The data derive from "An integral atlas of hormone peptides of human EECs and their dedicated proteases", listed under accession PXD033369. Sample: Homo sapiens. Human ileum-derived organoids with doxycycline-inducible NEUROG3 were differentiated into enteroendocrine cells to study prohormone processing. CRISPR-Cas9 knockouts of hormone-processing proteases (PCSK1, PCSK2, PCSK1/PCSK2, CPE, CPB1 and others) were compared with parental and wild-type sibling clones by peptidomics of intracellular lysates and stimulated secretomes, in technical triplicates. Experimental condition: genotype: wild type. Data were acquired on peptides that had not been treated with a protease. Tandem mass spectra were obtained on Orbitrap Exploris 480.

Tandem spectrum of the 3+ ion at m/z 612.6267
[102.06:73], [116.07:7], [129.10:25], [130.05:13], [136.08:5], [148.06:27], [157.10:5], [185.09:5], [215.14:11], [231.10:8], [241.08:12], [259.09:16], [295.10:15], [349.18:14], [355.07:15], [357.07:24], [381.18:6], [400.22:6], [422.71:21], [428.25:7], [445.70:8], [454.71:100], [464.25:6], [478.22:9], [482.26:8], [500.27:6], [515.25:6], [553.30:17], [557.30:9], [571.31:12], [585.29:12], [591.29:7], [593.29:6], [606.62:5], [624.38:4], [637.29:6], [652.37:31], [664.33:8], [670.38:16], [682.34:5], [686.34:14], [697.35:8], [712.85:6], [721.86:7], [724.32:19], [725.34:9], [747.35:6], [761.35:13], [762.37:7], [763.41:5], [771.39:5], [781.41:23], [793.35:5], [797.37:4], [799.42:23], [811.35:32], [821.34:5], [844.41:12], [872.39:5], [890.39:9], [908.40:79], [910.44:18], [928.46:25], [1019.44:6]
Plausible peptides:
#1 ELKEAVEEPSSKDVM(+15.99)E (99%)
PTMs: oxidation on M15 | Theoretical neutral mass: 1834.8506 Da | Explained intensity: 76% | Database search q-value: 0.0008 | Measured neutral mass: 1834.858 Da | Residues the ladder does not order: E1-L2, K3-E4, K12-D13
Labelled peaks: 148.06 [y1] | 295.10 [y2] | 637.29 [y5] | 724.32 [y6] | 811.35 [y7] | 908.40 [y8] | 454.71 [y8(2+)] | 797.37 [y14(2+)] | 500.27 [b4] | 571.31 [b5] | 670.38 [b6] | 799.42 [b7] | 400.22 [b7(2+)] | 928.46 [b8] | 721.86 [b13(2+)] | 771.39 [b14(2+)] | 130.05 [y1-H2O] | 231.10 [y2-CH4SO] | 747.35 [y7-CH4SO] | 844.41 [y8-CH4SO] | 890.39 [y8-H2O] | 422.71 [y8-CH4SO(2+)] | 445.70 [y8-H2O(2+)] | 1019.44 [y9-H2O] | 482.26 [b4-H2O] | 553.30 [b5-H2O] | 652.37 [b6-H2O] | 781.41 [b7-H2O] | 910.44 [b8-H2O] | 591.29 [b11-H2O(2+)] | 712.85 [b13-H2O(2+)] | 102.06 [a1] | 215.14 [a2] | 606.62 [precursor-H2O(3+)] | 157.10 [internal PS-CO] | 185.09 [internal PS] | 241.08 [internal EE-H2O] | 259.09 [internal EE] | 428.25 [internal KEAV] | 515.25 [internal PSSKD]